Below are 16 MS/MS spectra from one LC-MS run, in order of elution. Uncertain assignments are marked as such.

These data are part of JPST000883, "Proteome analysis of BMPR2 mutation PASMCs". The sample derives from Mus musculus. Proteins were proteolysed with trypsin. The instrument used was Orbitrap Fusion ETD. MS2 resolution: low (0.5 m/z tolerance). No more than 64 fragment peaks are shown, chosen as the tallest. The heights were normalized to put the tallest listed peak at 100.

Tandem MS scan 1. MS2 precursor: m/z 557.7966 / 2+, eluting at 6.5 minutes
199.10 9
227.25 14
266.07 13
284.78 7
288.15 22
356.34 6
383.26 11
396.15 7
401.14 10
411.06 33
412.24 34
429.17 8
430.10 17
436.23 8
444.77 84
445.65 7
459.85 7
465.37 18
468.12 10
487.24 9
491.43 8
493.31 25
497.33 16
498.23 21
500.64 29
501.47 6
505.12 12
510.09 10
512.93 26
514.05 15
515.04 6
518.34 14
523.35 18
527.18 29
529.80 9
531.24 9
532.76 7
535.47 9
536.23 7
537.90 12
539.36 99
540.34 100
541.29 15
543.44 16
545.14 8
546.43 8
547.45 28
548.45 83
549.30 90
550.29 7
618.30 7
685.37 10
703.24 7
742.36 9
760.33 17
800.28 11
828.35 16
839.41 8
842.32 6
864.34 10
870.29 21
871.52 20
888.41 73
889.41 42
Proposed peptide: ILENSQPGTR (very high)
Monoisotopic mass: 1113.5778 Da | Measured neutral mass: 1113.579 Da
Assigned peaks:
- a2, 199.10
- b2, 227.25
- b3, 356.34
- y4-18, 412.24
- y4, 430.10
- y8^2+, 444.77
- b5-18, 539.36
- precursor-18^2+, 548.45
- b6, 685.37
- y7-17, 742.36
- b8, 839.41
- y8, 888.41
- y8 M+1, 889.41

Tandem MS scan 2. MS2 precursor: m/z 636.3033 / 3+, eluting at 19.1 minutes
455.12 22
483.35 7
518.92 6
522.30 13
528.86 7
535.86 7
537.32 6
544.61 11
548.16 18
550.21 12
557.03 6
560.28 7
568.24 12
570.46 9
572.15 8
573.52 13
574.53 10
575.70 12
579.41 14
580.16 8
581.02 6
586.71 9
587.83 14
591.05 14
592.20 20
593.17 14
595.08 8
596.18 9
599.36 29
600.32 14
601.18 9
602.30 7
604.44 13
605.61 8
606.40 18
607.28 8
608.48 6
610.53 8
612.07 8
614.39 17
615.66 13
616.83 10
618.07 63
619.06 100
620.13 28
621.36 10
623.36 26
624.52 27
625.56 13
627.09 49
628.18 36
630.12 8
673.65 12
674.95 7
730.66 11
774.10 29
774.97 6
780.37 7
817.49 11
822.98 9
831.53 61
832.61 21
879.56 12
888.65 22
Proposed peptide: MNDSNSSGAGGPVKITESR (very high)
Monoisotopic mass: 1905.8851 Da | Measured neutral mass: 1905.888 Da
Assigned peaks:
- y10^2+, 522.30
- b13^2+, 587.83
- y13^2+, 630.12
- y14^2+, 673.65
- y15^2+, 730.66
- y16^2+, 774.10
- y17^2+, 831.53
- y18^2+, 888.65

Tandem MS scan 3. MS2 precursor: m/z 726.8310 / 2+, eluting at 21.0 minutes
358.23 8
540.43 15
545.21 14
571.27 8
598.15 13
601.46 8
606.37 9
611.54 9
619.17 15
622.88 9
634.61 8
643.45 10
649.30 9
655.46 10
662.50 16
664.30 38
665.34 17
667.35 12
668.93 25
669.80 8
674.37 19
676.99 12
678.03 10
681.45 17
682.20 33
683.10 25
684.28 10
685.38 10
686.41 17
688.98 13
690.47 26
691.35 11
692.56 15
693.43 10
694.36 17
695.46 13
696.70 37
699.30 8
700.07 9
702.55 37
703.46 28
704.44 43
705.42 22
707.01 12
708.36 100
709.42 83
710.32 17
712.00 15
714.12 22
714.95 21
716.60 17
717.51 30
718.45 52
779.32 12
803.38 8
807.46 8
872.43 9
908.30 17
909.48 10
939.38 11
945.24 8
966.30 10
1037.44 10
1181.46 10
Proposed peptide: NSREYEELC[Carbamidomethyl]PR (high)
Monoisotopic mass: 1451.6463 Da | Measured neutral mass: 1451.647 Da
Assigned peaks:
- b3, 358.23
- y4, 545.21
- y5, 674.37
- precursor-18^2+, 717.51
- b6, 779.32
- y6, 803.38
- b7, 908.30
- b7 M+1, 909.48
- y7, 966.30
- b9, 1181.46

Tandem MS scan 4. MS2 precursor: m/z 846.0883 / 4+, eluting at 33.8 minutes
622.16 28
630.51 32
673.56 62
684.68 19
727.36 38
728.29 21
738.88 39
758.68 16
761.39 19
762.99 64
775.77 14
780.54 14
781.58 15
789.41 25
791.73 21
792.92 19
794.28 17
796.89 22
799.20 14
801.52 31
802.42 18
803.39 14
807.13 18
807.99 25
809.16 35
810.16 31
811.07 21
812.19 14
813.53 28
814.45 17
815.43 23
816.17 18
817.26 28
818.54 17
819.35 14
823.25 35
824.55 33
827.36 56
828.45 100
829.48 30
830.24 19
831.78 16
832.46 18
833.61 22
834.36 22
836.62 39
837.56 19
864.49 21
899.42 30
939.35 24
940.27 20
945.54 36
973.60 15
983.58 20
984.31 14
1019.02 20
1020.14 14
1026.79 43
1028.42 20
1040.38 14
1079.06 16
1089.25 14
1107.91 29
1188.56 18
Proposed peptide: C[Carbamidomethyl]TAC[Carbamidomethyl]EPGYTGQYC[Carbamidomethyl]EQC[Carbamidomethyl]APGYEGDPNVQGGR (high)
Monoisotopic mass: 3380.3227 Da | Measured neutral mass: 3380.324 Da
Assigned peaks:
- b5, 622.16
- y6, 630.51
- y7, 727.36
- y7 M+1, 728.29
- y9, 899.42
- b8, 939.35
- b16^2+, 983.58
- b17^2+, 1019.02
- y10, 1028.42
- b9, 1040.38
- y19^2+, 1079.06

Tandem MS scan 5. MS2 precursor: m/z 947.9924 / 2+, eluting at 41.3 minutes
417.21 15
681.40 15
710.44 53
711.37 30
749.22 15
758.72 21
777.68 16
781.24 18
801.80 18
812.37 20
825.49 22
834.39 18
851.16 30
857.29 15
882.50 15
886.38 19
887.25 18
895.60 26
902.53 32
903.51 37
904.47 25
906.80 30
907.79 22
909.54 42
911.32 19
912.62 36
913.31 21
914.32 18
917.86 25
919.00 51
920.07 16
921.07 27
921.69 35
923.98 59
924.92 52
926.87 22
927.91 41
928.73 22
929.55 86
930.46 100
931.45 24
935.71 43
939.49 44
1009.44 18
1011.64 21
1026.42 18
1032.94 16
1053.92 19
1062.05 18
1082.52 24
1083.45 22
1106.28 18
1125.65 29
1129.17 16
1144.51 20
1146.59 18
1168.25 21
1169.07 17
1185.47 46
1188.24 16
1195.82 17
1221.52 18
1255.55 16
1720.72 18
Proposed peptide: RGGNNNGSEPSDVIIPLR (high)
Monoisotopic mass: 1893.9657 Da | Measured neutral mass: 1893.970 Da
Assigned peaks:
- y6, 710.44
- y6 M+1, 711.37
- y7, 825.49
- b9, 886.38
- y8-17, 895.60
- y8, 912.62
- y9, 1009.44
- b12, 1185.47
- b17, 1720.72

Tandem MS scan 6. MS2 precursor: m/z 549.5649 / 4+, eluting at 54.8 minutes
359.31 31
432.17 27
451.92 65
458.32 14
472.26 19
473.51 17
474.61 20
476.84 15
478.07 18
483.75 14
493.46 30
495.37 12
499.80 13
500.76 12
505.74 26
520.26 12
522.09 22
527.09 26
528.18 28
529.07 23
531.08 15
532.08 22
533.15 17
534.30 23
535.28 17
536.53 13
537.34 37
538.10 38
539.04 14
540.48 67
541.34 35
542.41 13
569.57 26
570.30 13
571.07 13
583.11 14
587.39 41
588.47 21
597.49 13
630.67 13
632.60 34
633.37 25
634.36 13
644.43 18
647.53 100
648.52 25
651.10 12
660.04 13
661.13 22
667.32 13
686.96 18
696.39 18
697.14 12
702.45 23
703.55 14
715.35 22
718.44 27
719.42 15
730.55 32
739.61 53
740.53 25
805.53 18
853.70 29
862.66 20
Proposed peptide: GSELLKKPPTLEPSMDIVLK (high)
Monoisotopic mass: 2194.2283 Da | Measured neutral mass: 2194.230 Da
Assigned peaks:
- y3, 359.31
- y8^2+, 451.92
- y4 or a5, 472.26
- b14^3+, 493.46
- b15^3+, 537.34
- b11^2+, 583.11
- y5, 587.39
- y5 M+1, 588.47
- b12^2+, 647.53
- y6, 718.44
- y6 M+1, 719.42
- b14-18^2+, 730.55
- b14^2+, 739.61
- y7, 805.53
- b16^2+, 862.66

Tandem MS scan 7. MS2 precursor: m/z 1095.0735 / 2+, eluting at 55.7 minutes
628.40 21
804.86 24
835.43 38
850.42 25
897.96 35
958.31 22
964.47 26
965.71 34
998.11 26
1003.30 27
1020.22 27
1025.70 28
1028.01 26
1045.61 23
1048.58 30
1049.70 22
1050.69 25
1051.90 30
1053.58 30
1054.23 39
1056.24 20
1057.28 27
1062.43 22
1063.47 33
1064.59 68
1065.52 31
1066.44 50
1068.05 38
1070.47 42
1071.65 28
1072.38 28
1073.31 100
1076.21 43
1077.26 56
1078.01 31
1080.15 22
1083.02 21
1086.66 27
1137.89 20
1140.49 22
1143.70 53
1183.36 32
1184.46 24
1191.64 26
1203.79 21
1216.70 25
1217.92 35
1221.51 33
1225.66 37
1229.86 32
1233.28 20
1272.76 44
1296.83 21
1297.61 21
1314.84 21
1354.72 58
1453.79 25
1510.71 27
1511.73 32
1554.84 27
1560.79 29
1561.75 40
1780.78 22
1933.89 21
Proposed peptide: RVPAPTNLQFTEVTPESFR (high)
Monoisotopic mass: 2188.1277 Da | Measured neutral mass: 2188.132 Da
Assigned peaks:
- y7, 835.43
- y8, 964.47
- y9-17, 1048.58
- y9-17 M+1, 1049.70
- y9, 1065.52
- b11, 1225.66
- b12, 1354.72
- y12 or b13, 1453.79
- b14, 1554.84
- b16, 1780.78
- y17, 1933.89

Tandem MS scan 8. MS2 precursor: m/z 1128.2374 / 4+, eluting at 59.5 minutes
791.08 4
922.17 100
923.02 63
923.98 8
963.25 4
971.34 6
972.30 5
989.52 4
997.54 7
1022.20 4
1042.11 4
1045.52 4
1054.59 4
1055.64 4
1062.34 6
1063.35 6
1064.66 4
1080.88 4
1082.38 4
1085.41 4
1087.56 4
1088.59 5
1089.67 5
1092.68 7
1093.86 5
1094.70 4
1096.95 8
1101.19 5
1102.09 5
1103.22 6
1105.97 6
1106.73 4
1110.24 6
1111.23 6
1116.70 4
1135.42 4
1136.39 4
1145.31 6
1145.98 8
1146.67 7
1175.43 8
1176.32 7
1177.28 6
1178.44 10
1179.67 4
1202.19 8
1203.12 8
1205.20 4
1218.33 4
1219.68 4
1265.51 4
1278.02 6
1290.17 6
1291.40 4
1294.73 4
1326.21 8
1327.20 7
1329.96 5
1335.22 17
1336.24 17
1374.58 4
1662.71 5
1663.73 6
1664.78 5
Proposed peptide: QC[Carbamidomethyl]AC[Carbamidomethyl]AEDQVLDTDGVTC[Carbamidomethyl]LANPSYVPPPQC[Carbamidomethyl]QPGEFAC[Carbamidomethyl]ANNR (high)
Monoisotopic mass: 4508.9188 Da | Measured neutral mass: 4508.920 Da
Assigned peaks:
- y16^2+, 922.17
- b8, 963.25
- b9, 1062.34
- y10, 1135.42
- b10, 1175.43
- b10 M+1, 1176.32
- y21^2+, 1202.19
- b15, 1662.71
- b15 M+1, 1663.73

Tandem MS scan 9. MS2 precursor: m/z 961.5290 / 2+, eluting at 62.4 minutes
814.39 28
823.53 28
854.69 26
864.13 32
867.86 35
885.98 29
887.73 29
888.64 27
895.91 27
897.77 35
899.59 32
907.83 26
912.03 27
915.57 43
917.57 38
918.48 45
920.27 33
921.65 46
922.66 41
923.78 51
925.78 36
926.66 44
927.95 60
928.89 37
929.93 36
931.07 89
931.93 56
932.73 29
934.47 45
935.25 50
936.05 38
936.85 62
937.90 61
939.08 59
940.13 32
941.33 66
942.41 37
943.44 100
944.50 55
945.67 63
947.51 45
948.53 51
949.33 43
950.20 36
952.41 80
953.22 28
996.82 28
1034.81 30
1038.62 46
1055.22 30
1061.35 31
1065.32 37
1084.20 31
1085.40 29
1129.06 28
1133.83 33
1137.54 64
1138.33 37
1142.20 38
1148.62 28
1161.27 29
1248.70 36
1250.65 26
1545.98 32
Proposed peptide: TLLSEKLNSIEFADTIK (high)
Monoisotopic mass: 1921.0408 Da | Measured neutral mass: 1921.043 Da
Assigned peaks:
- y7, 823.53
- y15^2+, 854.69
- b8, 899.59
- precursor-18^2+, 952.41
- y10, 1137.54
- y11, 1250.65

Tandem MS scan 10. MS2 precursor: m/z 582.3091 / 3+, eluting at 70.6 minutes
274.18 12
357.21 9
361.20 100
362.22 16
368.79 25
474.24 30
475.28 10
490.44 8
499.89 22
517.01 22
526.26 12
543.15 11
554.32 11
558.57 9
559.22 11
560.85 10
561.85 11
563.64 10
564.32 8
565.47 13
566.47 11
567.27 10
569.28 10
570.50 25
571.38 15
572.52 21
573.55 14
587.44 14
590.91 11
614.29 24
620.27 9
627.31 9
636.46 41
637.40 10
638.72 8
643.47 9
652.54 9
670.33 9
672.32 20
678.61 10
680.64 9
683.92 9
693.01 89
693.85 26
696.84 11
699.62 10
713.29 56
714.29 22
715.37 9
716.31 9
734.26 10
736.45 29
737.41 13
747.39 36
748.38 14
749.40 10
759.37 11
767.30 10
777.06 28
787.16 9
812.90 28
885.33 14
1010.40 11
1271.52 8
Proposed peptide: VC[Carbamidomethyl]SPVAVDGLC[Carbamidomethyl]LLSVR (very high)
Monoisotopic mass: 1743.9012 Da | Measured neutral mass: 1743.905 Da
Assigned peaks:
- y2, 274.18
- y3, 361.20
- y3 M+1, 362.22
- y4, 474.24
- y4 M+1, 475.28
- b10^2+, 499.89
- y9^2+, 517.01
- b5, 543.15
- y5, 587.44
- b6, 614.29
- b12-18^2+, 627.31
- b12^2+, 636.46
- b13-18^2+, 683.92
- b13^2+, 693.01
- b7, 713.29
- b7 M+1, 714.29
- b14^2+, 736.45
- y6, 747.39
- y6 M+1, 748.38
- b15-18^2+, 777.06
- b9, 885.33
- b12, 1271.52

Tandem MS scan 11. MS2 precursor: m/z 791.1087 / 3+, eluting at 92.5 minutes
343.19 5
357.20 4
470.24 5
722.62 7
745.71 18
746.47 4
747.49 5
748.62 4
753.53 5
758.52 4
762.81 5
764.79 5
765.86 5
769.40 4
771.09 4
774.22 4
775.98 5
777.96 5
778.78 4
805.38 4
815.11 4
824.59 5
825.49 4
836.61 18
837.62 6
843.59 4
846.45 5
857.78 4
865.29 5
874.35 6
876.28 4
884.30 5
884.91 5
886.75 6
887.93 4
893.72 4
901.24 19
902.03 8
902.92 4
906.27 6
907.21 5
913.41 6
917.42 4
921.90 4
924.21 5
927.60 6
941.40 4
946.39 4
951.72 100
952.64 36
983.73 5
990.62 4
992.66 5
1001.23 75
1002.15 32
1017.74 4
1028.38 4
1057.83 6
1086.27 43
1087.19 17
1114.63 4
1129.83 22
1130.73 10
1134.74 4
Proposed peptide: ISGLVTEVESLTDAVQALGNKVK (high)
Monoisotopic mass: 2370.3006 Da | Measured neutral mass: 2370.304 Da
Assigned peaks:
- y16^2+, 836.61
- y17^2+, 901.24
- y18^2+, 951.72
- y19^2+, 1001.23
- y21^2+, 1086.27
- y22^2+, 1129.83

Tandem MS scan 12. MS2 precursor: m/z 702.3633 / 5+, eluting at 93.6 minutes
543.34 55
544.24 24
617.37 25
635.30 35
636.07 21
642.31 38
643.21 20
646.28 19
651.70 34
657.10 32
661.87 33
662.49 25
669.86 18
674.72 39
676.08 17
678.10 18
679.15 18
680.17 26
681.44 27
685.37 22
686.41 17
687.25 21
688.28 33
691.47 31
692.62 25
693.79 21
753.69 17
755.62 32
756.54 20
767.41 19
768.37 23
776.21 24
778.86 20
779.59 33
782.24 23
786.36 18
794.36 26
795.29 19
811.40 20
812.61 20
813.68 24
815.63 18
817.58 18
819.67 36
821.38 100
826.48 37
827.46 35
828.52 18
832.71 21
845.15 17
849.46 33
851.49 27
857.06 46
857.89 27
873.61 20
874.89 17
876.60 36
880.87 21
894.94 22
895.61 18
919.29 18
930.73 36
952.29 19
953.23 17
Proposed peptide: NISQKDIEDSIKGELSGHFEDLLLAIVHC[Carbamidomethyl]AR (high)
Monoisotopic mass: 3506.7828 Da | Measured neutral mass: 3506.780 Da
Assigned peaks:
- y4, 543.34
- y4 M+1, 544.24
- y5, 642.31
- y5 M+1, 643.21
- y6, 755.62
- y6 M+1, 756.54
- b22^3+, 819.67
- y7, 826.48

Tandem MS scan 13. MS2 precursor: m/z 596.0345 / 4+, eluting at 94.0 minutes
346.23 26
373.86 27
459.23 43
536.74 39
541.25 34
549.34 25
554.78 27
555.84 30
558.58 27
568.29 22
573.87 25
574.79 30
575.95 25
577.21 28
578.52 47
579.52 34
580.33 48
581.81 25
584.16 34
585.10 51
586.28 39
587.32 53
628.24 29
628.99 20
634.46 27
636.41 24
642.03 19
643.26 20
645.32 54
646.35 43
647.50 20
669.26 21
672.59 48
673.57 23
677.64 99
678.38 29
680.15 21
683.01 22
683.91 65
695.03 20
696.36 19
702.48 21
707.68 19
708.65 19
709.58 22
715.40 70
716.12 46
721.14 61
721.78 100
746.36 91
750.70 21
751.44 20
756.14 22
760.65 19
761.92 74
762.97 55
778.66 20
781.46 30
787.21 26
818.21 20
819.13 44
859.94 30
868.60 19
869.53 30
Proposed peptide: AENSRSTGGGLMEEMNAMLARR (low)
Measured neutral mass: 2380.109 Da
Assigned peaks:
- b7^2+, 373.86
- b10^2+, 459.23
- b6-17 or y5-18, 628.24
- b6, 645.32
- b7, 746.36
- b17^2+, 868.60

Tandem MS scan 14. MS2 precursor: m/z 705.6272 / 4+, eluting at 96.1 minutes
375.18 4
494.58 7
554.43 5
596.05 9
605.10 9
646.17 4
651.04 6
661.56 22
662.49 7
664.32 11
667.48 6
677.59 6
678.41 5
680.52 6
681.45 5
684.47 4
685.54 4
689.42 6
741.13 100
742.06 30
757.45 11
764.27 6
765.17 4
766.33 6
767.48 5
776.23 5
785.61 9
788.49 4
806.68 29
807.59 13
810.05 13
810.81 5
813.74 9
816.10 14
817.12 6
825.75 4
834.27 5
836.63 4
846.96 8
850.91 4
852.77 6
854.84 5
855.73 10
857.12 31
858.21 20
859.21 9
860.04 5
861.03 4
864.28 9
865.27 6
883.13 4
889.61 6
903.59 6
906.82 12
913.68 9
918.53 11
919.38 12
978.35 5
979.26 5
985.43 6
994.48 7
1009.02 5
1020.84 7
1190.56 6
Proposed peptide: VFQPFFVELTMPYSVIRGEAFTLK (high)
Monoisotopic mass: 2818.4768 Da | Measured neutral mass: 2818.480 Da
Assigned peaks:
- b3, 375.18
- b10^2+, 605.10
- y13^2+, 741.13
- b6, 766.33
- y14^2+, 806.68
- y21^3+, 816.10
- y15^2+, 857.12
- y8-18, 903.59
- y16^2+, 913.68
- b8, 994.48

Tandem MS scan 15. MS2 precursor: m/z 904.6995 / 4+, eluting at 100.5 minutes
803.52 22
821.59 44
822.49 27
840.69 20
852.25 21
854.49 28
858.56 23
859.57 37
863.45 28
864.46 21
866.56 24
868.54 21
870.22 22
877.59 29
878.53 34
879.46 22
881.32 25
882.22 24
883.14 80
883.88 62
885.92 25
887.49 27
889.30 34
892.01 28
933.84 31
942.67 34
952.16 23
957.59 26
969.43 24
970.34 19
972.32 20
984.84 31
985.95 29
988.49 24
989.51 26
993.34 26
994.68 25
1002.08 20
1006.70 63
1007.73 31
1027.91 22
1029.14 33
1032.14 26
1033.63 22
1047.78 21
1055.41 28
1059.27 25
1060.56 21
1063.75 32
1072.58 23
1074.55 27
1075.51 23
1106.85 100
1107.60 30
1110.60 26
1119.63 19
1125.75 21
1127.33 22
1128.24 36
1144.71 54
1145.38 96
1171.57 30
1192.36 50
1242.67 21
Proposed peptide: SPGGPGPLTLKEVEELEQLTQQLMQDMEHPQR (high)
Monoisotopic mass: 3614.7709 Da | Measured neutral mass: 3614.769 Da
Assigned peaks:
- b10, 877.59
- y16^2+, 1006.70
- y28^3+, 1106.85
- y30^3+, 1144.71
- y9, 1171.57
- y19^2+, 1192.36

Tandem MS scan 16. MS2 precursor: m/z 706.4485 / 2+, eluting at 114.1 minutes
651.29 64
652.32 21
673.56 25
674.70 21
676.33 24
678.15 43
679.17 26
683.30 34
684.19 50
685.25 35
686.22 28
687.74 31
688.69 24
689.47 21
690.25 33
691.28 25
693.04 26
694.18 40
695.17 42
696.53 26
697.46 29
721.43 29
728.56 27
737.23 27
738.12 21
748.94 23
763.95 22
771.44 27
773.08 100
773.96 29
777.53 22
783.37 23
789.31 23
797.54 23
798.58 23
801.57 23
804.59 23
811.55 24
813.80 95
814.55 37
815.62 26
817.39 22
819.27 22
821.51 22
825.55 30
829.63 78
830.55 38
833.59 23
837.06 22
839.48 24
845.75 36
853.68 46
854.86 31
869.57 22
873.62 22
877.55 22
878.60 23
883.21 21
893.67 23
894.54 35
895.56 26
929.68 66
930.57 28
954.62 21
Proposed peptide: VVVIGAGVSGLISLK (low)
Measured neutral mass: 1410.882 Da
Assigned peaks:
- precursor-18^2+, 697.46
- b10-18, 821.51
- b10, 839.48
- y9, 873.62